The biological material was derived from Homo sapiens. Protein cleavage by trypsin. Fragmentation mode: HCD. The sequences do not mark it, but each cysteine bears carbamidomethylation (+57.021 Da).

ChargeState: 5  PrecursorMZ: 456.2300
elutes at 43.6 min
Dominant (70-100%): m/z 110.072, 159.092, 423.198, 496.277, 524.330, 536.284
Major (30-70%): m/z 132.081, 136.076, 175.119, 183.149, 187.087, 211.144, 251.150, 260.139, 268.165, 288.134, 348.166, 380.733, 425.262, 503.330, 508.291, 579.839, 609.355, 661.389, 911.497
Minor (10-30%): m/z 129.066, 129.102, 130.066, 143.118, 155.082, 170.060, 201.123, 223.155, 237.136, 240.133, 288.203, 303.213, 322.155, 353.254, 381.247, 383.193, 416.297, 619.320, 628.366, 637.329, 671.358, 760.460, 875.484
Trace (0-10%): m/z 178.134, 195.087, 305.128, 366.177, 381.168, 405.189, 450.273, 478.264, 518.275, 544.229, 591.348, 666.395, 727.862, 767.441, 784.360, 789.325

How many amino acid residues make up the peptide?
19 amino acid residues.

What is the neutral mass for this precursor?
The m/z less the proton mass (1.00728), all multiplied by 5, is 2276.114 Da.

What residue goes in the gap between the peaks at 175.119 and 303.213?
The interval measures 128.094 and matches lysine (K), residue mass 128.095.

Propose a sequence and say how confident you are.
HLDGITWYGWHGSTYSLKR [0.99]

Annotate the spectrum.
imm. H at 110.072, imm. Y at 136.076, imm. W at 159.092, y(1) at 175.119, internal HG at 195.087, internal SL at 201.123, a(2) at 223.155, b(2) at 251.150, internal TW-28 at 260.139, internal TW at 288.134, y(2) at 303.213, b(3)-18 at 348.166, b(3) at 366.177, internal GWH at 381.168, y(16)^5 at 383.193, b(4)-18 at 405.189, y(3) at 416.297, b(4) at 423.198, y(4) at 503.330, a(5) at 508.291, b(5)-18 at 518.275, b(5) at 536.284, internal YGWH at 544.229, b(6)-18 at 619.320, b(6) at 637.329, y(5) at 666.395, y(12)^2 at 727.862, y(6) at 767.441, y(8) at 911.497